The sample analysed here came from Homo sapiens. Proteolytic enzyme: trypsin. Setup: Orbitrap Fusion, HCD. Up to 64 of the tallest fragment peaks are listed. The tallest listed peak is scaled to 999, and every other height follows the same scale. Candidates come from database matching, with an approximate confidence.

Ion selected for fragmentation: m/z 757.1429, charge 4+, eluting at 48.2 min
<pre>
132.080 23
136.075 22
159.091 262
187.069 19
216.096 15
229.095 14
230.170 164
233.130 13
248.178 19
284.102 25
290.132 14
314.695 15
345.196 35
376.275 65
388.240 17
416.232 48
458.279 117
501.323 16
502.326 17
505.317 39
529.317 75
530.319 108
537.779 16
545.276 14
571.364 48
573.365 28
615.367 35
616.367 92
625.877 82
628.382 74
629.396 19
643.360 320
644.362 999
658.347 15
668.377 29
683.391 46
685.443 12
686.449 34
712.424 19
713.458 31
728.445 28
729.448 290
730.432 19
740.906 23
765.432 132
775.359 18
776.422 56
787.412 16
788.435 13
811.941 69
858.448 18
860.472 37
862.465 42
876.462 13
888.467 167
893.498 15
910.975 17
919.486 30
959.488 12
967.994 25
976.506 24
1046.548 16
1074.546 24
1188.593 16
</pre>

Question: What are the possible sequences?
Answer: [TMT6plex]-K[Succinyl]LGEMWNNTAADDK[TMT6plex]QPYEK[TMT6plex]
P(correct): 0.90
Runners-up: -

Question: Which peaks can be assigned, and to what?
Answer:
159.091 → imm W
888.467 → b5
230.170 → whole tag
765.432 → y4
458.279 → b1
625.877 → y6++
628.382 → b3
811.941 → y10++
376.275 → y1
776.422 → y9++
571.364 → b2
683.391 → y7++
862.465 → y11++
505.317 → y2
860.472 → a5
919.486 → y12++
668.377 → y3
967.994 → y13-NH3++
1074.546 → b6
976.506 → y13++
740.906 → y8++
136.075 → imm Y
910.975 → y12-NH3++
1046.548 → a6
1188.593 → b7
537.779 → b6++
314.695 → b3++
893.498 → y5
876.462 → y5-NH3